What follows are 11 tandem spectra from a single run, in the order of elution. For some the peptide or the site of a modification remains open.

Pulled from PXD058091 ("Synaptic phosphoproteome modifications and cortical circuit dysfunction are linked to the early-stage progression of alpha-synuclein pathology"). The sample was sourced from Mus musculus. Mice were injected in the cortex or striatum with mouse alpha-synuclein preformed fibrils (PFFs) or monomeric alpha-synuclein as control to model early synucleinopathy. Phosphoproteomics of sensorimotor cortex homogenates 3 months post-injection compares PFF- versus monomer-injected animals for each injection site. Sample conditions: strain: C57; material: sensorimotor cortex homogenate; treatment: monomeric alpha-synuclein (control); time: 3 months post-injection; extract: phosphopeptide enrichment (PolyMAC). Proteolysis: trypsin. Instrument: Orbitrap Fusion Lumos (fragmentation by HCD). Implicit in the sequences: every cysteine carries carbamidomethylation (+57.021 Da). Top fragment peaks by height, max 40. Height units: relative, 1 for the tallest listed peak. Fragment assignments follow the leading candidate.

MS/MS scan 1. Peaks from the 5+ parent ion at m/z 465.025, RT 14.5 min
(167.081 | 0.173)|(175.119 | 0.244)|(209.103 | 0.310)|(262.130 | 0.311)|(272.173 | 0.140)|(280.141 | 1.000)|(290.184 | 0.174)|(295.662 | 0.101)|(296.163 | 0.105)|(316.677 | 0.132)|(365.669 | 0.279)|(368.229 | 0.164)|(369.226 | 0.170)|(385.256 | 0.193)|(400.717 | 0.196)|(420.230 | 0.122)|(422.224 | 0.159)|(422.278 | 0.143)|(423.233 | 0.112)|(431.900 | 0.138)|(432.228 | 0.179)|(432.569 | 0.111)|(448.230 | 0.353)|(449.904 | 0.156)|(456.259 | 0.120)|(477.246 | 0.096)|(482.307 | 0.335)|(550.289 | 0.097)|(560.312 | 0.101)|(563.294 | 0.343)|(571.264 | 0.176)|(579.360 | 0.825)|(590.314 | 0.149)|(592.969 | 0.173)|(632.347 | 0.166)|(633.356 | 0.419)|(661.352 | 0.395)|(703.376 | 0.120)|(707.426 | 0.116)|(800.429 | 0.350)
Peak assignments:
- 175.119: y_1
- 209.103: b_2
- 262.130: b_3-H2O
- 280.141: b_3
- 290.184: y_5++
- 368.229: y_3-NH3
- 385.256: y_3
- 448.230: b_5
- 482.307: y_4
- 579.360: y_5
- 707.426: y_6
Candidates:
1. HAAPAPS(ph)AKSS(ph)PSKHQPPPIR [very low, 20%]
2. HAAPAPSAKS(ph)S(ph)PSKHQPPPIR [very low, 20%]
3. HAAPAPSAKSS(ph)PS(ph)KHQPPPIR [very low, 20%]
4. HAAPAPS(ph)AKSSPS(ph)KHQPPPIR [very low, 15%]
The fragments leave the site open.

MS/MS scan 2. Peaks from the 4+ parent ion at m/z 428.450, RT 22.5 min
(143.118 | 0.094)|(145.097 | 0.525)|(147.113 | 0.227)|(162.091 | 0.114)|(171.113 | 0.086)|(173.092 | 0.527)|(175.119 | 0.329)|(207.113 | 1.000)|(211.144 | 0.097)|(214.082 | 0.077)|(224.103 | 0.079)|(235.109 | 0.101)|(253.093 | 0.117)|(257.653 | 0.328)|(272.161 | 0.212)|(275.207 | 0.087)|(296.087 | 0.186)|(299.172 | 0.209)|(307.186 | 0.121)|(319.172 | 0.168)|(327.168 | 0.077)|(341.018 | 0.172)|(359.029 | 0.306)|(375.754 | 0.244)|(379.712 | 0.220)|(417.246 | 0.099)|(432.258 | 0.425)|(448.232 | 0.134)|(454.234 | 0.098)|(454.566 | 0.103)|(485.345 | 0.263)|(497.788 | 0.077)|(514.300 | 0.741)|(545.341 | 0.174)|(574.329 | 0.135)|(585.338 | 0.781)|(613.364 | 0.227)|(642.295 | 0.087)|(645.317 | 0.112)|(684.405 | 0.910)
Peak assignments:
- 147.113: y_1
- 207.113: a_2
- 235.109: b_2
- 275.207: y_2
- 375.754: y_6++
- 485.345: y_4
- 497.788: y_8++
Candidates:
1. SFES(ph)DAEDHKPLKK [moderate, 75%]
2. S(ph)FESDAEDHKPLKK [very low, 15%]
The fragments leave the site open.
Likely interfering peptide: TAVAPIER, 2+, precursor 428.75. Ions: b_2 173.092, y_1 175.119, b_3 272.161, y_3 417.246, y_4 514.300, y_5 585.338, y_6 684.405

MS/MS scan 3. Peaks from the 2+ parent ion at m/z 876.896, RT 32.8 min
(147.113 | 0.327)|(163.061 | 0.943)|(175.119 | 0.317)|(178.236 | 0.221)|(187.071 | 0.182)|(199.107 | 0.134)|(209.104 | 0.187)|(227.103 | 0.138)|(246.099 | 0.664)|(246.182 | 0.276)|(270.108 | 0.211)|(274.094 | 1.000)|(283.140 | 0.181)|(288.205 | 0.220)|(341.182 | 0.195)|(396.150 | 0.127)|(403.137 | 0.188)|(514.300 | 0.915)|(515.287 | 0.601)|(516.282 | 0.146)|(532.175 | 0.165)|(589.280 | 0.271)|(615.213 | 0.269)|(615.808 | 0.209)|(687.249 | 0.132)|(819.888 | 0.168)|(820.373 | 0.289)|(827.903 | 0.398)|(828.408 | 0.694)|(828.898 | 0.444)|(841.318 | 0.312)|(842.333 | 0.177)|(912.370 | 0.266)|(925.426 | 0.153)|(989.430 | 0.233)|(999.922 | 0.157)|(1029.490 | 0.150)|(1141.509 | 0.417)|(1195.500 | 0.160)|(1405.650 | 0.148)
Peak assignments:
- 175.119: y_1
- 288.205: y_2
- 514.300: y_4
- 827.903: p-H3PO4++
- 828.408: p-H3PO4++ 13C
- 925.426: b_9-H3PO4
- 1029.490: y_9
- 1141.509: b_11-H3PO4
Candidates:
1. RASIS(ph)EPSDTDPELR [low, 60%]
2. RASISEPS(ph)DTDPELR [very low, 15%]
3. RAS(ph)ISEPSDTDPELR [very low, 10%]
The fragments leave the site open.

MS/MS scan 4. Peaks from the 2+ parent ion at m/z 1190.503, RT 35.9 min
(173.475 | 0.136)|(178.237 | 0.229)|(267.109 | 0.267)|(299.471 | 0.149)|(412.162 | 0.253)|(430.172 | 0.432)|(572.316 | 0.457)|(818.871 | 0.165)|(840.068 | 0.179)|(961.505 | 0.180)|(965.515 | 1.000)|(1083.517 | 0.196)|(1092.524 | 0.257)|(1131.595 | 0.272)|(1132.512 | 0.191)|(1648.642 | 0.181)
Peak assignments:
- 267.109: b_2
- 412.162: b_3-H2O
- 430.172: b_3
- 572.316: y_6
- 965.515: y_10
- 1131.595: y_12-H3PO4
- 1132.512: y_11
Candidates:
1. EHYPVSSPSS(ph)PS(ph)PPAQPGGVSR [very low, 30%]
2. EHYPVSS(ph)PSSPS(ph)PPAQPGGVSR [very low, 30%]
3. EHYPVS(ph)SPSSPS(ph)PPAQPGGVSR [very low, 10%]
4. EHYPVSSPS(ph)SPS(ph)PPAQPGGVSR [very low, 10%]
The fragments leave the site open.

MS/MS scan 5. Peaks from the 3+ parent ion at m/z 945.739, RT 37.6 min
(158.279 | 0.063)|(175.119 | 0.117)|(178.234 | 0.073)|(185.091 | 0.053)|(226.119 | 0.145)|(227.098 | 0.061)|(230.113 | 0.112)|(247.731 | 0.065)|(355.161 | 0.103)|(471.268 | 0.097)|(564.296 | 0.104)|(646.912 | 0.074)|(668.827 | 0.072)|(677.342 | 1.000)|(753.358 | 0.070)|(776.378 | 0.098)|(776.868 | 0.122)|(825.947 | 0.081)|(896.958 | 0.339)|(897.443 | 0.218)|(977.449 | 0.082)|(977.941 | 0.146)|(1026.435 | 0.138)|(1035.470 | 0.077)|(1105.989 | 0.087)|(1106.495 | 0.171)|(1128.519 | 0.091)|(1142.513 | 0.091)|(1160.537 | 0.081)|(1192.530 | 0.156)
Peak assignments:
- 175.119: y_1
- 226.119: b_3
- 355.161: b_4
- 471.268: y_5
- 564.296: y_10++
- 668.827: y_12-NH3++
- 677.342: y_12++
- 776.378: y_14-H3PO4++
- 977.449: y_18-H3PO4++
- 1026.435: y_18++
- 1105.989: y_21-H3PO4++
- 1106.495: y_21-H3PO4++ 13C
Candidates:
1. GPAETAAADSEADT(ph)DPEEERIEAGPAR [moderate, 75%]
2. GPAETAAADS(ph)EADTDPEEERIEAGPAR [very low, 15%]
The fragments leave the site open.

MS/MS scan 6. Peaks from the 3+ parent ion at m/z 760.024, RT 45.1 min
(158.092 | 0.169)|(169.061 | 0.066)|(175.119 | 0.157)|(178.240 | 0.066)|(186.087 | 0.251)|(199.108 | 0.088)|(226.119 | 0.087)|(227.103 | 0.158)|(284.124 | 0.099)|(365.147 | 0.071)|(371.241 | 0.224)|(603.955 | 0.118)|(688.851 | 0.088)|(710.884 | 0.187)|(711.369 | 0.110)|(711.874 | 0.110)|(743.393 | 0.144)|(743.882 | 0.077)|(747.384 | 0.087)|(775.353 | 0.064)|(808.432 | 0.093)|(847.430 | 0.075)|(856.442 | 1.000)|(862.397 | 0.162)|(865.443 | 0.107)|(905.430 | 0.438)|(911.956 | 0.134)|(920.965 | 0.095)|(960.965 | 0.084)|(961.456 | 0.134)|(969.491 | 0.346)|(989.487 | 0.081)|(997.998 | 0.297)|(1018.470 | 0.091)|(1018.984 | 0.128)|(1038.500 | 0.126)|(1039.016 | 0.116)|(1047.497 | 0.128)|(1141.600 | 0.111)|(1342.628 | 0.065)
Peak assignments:
- 158.092: a_2
- 169.061: b_2-NH3
- 175.119: y_1
- 186.087: b_2
- 199.108: int. PE-CO
- 226.119: int. AGP
- 227.103: int. PE
- 284.124: int. GPE
- 371.241: y_3
- 743.393: y_14-H3PO4++
- 747.384: y_7-H3PO4
- 856.442: y_16-H3PO4++
- 862.397: b_17-NH3++
- 905.430: y_16++
- 920.965: y_17-H3PO4++
- 969.491: y_18-H3PO4++
- 997.998: y_19-H3PO4++
- 1018.470: y_18++
- 1141.600: y_11-H3PO4
Candidates:
1. NAGPEPETSRPSPLGSYS(ph)PVR [moderate, 70%]
2. NAGPEPETSRPSPLGS(ph)YSPVR [very low, 15%]
The fragments leave the site open.

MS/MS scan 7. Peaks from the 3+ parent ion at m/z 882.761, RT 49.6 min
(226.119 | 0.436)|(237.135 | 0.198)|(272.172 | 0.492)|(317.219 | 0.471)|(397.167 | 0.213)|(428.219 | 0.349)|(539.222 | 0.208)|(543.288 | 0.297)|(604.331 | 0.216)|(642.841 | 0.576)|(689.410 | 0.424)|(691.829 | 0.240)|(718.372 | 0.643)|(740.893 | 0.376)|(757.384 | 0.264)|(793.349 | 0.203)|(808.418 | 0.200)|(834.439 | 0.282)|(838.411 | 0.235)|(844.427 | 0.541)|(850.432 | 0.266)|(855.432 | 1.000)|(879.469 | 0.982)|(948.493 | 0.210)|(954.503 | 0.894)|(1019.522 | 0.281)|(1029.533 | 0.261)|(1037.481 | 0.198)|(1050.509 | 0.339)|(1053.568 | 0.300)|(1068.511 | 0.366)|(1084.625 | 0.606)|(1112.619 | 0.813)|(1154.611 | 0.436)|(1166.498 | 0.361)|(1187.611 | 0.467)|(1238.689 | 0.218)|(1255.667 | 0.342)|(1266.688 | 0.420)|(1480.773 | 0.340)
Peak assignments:
- 226.119: int. PQ
- 237.135: int. VH
- 317.219: y_3
- 397.167: b_7++
- 428.219: y_8++
- 604.331: y_6
- 718.372: y_7
- 740.893: y_14++
- 838.411: y_8-NH3
- 855.432: y_8
- 954.503: y_9
- 1053.568: y_10
- 1068.511: b_10-H3PO4
- 1154.611: y_11
- 1166.498: b_10
- 1255.667: y_12
- 1480.773: y_14
Candidates:
1. KS(ph)SSSVHLMEPQTTVVHNATDGIK [very low, 30%]
2. KSSSS(ph)VHLMEPQTTVVHNATDGIK [very low, 20%]
3. KSSS(ph)SVHLMEPQTTVVHNATDGIK [very low, 20%]
4. KSS(ph)SSVHLMEPQTTVVHNATDGIK [very low, 20%]
The fragments leave the site open.

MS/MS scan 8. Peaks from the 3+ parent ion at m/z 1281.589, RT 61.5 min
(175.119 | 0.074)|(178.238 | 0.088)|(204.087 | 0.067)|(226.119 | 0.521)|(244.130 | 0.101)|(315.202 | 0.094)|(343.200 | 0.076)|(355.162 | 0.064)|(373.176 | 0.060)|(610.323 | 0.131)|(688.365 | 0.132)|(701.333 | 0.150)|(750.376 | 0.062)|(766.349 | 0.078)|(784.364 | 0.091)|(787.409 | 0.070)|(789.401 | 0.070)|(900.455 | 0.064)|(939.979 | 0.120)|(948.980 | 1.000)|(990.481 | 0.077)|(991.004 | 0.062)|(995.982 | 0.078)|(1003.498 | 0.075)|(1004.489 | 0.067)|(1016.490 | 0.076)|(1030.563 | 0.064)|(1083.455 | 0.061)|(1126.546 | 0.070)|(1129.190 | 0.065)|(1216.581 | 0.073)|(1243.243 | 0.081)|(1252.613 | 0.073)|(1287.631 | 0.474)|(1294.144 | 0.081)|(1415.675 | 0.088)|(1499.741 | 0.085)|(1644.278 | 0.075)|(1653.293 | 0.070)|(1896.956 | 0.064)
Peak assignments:
- 175.119: y_1
- 226.119: b_3-H2O
- 244.130: b_3
- 315.202: a_4
- 343.200: b_4
- 610.323: int. PPEGTK
- 688.365: y_6
- 701.333: int. PDSLCK
- 750.376: y_13-NH3++
- 787.409: y_14++
- 900.455: y_16++
- 939.979: y_17-H2O++
- 948.980: y_17++
- 1030.563: y_9
- 1126.546: b_11-H3PO4
- 1287.631: y_11
- 1415.675: y_25-H3PO4++
- 1499.741: y_13-NH3
- 1896.956: y_17
Candidates:
1. ATAVPDSLCKT(ph)PEDIST(ph)PPEGTKPCLQTPVTSER [low, 55%]
2. ATAVPDSLCKT(ph)PEDIS(ph)TPPEGTKPCLQTPVTSER [very low, 15%]
3. ATAVPDSLCKTPEDIS(ph)T(ph)PPEGTKPCLQTPVTSER [very low, 5%]
4. ATAVPDS(ph)LCKTPEDIST(ph)PPEGTKPCLQTPVTSER [very low, 5%]
The fragments leave the site open.

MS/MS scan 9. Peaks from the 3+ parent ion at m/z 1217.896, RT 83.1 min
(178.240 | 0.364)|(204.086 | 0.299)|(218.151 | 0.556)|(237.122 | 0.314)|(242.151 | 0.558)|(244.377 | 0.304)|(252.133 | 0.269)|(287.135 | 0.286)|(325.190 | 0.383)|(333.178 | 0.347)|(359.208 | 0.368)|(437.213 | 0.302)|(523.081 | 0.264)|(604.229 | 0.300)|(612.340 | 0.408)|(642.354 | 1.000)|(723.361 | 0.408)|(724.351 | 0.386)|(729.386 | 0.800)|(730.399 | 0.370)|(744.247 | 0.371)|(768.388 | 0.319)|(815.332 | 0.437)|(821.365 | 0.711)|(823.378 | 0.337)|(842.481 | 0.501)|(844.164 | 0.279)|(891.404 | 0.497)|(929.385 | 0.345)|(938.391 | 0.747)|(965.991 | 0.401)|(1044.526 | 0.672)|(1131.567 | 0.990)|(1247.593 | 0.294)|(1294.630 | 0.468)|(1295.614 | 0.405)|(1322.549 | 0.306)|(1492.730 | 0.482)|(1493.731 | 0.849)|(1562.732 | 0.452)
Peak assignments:
- 325.190: int. PVQ
- 359.208: y_3
- 642.354: y_6
- 729.386: y_7
- 821.365: y_15-H2O++
- 842.481: y_8
- 1044.526: y_10
- 1131.567: y_11
- 1294.630: y_12
- 1492.730: y_14
- 1493.731: y_14 13C
Candidates:
1. SS(ph)PGLYTAPVQDSLQPTAVS(ph)PTYSSDISPVSPSR [very low, 10%]
2. S(ph)S(ph)PGLYTAPVQDSLQPTAVSPTYSSDISPVSPSR [very low, 10%]
3. SSPGLYT(ph)APVQDSLQPTAVS(ph)PTYSSDISPVSPSR [very low, 10%]
4. SS(ph)PGLYT(ph)APVQDSLQPTAVSPTYSSDISPVSPSR [very low, 5%]
The fragments leave the site open.

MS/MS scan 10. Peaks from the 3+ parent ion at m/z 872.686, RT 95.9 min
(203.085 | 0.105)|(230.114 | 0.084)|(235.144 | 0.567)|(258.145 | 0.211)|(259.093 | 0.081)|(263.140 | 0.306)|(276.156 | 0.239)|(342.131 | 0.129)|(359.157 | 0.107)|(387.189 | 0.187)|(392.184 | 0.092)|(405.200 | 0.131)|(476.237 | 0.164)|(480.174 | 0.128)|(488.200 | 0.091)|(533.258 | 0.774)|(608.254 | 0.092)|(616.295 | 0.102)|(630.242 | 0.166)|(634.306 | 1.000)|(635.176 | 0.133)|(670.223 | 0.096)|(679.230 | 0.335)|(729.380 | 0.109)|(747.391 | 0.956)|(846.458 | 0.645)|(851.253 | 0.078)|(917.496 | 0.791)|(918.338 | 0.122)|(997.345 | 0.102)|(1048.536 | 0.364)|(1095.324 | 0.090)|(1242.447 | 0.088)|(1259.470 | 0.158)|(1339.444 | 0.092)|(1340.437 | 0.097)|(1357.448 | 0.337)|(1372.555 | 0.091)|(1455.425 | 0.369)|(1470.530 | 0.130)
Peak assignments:
- 203.085: int. MA
- 230.114: int. TGA
- 235.144: a_2
- 258.145: y_2-H2O
- 259.093: int. EE
- 263.140: b_2
- 276.156: y_2
- 342.131: int. PED
- 359.157: int. TGAE
- 387.189: y_3-H2O
- 392.184: b_3
- 405.200: y_3
- 476.237: y_4
- 533.258: y_5
- 608.254: b_5
- 616.295: y_6-H2O
- 634.306: y_6
- 729.380: y_7-H2O
- 747.391: y_7
- 846.458: y_8
- 917.496: y_9
- 1048.536: y_10
- 1357.448: b_12-H3PO4
- 1455.425: b_12
- 1470.530: b_13-H3PO4
Candidates:
1. YVEDTDGS(ph)S(ph)PEDLMAVLTGAEEK [high, 85%]
2. YVEDT(ph)DGSS(ph)PEDLMAVLTGAEEK [very low, 10%]
The fragments leave the site open.

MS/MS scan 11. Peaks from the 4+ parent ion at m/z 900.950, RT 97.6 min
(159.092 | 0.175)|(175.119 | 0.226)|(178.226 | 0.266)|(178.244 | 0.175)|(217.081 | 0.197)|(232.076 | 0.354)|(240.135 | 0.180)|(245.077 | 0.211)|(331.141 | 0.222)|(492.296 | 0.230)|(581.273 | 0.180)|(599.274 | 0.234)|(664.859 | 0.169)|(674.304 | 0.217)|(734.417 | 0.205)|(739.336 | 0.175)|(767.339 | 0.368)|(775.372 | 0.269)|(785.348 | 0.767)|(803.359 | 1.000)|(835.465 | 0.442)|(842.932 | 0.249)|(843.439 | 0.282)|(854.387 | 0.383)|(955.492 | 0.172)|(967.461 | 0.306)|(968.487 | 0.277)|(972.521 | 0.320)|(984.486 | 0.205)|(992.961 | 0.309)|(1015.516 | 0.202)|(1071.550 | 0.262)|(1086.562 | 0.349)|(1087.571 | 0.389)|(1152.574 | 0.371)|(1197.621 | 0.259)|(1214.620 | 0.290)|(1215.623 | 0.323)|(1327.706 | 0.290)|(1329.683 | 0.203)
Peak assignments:
- 175.119: y_1
- 232.076: b_2
- 331.141: b_3
- 492.296: y_4
- 734.417: y_6
- 835.465: y_7
- 842.932: y_14++
- 843.439: y_14++ 13C
- 854.387: b_8
- 955.492: y_8-NH3
- 967.461: b_9
- 972.521: y_8
- 1071.550: y_18++
- 1086.562: y_9
- 1087.571: y_9 13C
- 1214.620: y_10
- 1215.623: y_10 13C
- 1327.706: y_11
Candidates:
1. ACVIHGTDLKDFTSEQIDEILQNHTEIVFAR via the M+1 peak [high, 90%]